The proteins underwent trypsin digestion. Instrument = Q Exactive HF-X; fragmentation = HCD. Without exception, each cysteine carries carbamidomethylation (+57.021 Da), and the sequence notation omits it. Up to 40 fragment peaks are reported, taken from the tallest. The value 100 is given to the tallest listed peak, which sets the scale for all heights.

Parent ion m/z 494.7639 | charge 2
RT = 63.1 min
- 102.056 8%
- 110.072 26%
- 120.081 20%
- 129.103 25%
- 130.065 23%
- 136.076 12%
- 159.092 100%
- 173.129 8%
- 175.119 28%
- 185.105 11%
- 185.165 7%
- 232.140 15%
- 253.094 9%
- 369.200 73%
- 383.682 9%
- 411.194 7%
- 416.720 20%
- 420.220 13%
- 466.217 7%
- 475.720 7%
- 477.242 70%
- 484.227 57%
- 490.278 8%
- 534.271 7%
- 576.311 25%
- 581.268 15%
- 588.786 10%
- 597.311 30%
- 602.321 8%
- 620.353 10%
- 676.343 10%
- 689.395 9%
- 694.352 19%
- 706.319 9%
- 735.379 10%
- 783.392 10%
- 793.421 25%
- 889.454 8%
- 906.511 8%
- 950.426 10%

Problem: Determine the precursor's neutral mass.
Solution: Subtract 1.00728 from the m/z and multiply the result by 2: 987.513 Da.

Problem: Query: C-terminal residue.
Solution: It is arginine (R).

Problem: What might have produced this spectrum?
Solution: VGPDFQGLR (prob. 99%)

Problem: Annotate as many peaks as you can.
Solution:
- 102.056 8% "?"
- 110.072 26% "?"
- 120.081 20% "Imm-F"
- 129.103 25% "a2"
- 130.065 23% "?"
- 136.076 12% "?"
- 159.092 100% "?"
- 173.129 8% "?"
- 175.119 28% "y1"
- 185.105 11% "?"
- 185.165 7% "?"
- 232.140 15% "?"
- 253.094 9% "?"
- 369.200 73% "?"
- 383.682 9% "?"
- 411.194 7% "?"
- 416.720 20% "y7++"
- 420.220 13% "?"
- 466.217 7% "?"
- 475.720 7% "?"
- 477.242 70% "?"
- 484.227 57% "?"
- 490.278 8% "?"
- 534.271 7% "?"
- 576.311 25% "?"
- 581.268 15% "?"
- 588.786 10% "?"
- 597.311 30% "?"
- 602.321 8% "?"
- 620.353 10% "y5"
- 676.343 10% "?"
- 689.395 9% "?"
- 694.352 19% "?"
- 706.319 9% "?"
- 735.379 10% "y6"
- 783.392 10% "?"
- 793.421 25% "?"
- 889.454 8% "y8"
- 906.511 8% "?"
- 950.426 10% "?"
Probable second peptide in the scan: SQIHDIVLVGGSTR (3+), giving 420.220 y4, 477.242 y5, 576.311 y6, 581.268 b5, 689.395 y7, 694.352 b6, 793.421 b7, 906.511 b8